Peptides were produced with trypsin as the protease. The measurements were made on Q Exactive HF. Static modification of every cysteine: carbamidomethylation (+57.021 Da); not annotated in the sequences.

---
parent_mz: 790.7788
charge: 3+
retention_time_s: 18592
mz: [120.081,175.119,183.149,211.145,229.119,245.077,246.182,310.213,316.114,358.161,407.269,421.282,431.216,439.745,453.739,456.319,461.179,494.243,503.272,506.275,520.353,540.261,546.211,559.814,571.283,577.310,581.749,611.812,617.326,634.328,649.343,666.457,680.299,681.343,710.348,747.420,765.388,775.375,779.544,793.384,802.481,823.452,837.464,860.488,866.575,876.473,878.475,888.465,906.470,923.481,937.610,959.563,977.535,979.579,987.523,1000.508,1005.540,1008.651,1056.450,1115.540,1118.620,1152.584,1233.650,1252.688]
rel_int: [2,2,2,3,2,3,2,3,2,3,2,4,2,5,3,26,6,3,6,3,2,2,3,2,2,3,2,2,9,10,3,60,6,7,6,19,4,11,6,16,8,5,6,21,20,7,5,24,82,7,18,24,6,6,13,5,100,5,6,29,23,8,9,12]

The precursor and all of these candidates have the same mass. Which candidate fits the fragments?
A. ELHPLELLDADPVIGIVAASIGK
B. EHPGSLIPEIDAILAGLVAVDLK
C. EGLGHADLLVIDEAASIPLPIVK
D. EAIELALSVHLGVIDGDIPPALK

(C)

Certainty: 90%
Annotated peaks: 183.149 is IP-28 internal; 211.145 is IP internal; 229.119 is DL internal; 245.077 is DE internal; 246.182 is y2; 310.213 is PIV internal; 316.114 is DEA internal; 358.161 is IDE internal; 421.282 is IPLP internal; 453.739 is b9^2; 456.319 is y4; 503.272 is b10^2; 520.353 is PLPIV internal; 559.814 is b11^2; 617.326 is b12^2; 666.457 is y6; 680.299 is b7; 765.388 is a8; 775.375 is b8-18; 779.544 is y7; 793.384 is b8; 866.575 is y8; 878.475 is a9; 888.465 is b9-18; 906.470 is b9; 937.610 is y9; 987.523 is b10-18; 1005.540 is b10; 1008.651 is y10; 1118.620 is b11; 1233.650 is b12